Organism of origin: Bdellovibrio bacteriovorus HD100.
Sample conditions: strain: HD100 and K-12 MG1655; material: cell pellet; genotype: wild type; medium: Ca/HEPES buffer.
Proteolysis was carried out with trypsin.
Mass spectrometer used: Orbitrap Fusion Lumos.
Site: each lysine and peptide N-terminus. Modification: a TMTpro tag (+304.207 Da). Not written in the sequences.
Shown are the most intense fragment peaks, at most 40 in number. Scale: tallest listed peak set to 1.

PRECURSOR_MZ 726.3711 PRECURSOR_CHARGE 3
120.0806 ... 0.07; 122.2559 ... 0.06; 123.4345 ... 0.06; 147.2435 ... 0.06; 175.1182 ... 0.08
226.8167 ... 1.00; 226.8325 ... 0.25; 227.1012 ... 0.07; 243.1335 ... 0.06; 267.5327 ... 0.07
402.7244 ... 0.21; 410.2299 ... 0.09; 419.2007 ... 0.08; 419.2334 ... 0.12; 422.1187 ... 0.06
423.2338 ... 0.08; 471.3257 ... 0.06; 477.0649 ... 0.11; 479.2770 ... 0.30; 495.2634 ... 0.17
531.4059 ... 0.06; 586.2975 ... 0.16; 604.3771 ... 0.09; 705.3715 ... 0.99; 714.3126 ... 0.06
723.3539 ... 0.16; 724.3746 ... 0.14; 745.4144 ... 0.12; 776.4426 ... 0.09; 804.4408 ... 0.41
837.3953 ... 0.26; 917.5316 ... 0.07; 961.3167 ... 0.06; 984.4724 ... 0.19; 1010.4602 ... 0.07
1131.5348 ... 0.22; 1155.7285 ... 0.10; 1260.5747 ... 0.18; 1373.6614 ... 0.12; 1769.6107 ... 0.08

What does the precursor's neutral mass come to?
A neutral mass of 2176.091 Da follows from (m/z − 1.00728) × 3.

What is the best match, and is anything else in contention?
SSPEVLEFFNHYFTR
Probability: 99%

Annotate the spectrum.
y1 (175.1182), y3 (423.2338), y4 (586.2975), y5 (723.3539), y6 (837.3953), y6^2 (419.2007), y7 (984.4724), y8 (1131.5348), y9 (1260.5747), y10 (1373.6614), b2 (479.2770), b4 (705.3715), b5 (804.4408), b6 (917.5316), a5 (776.4426), internal PE (227.1012), internal LE (243.1335), imm F (120.0806)

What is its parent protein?
DNA 3'-5' helicase (Bd3139, Q6MIL6), residues 390 to 404.

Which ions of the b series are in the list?
b2, b4, b5 and b6.

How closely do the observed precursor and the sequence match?
Theory gives m/z 726.3711; the error is then 0.0 ppm.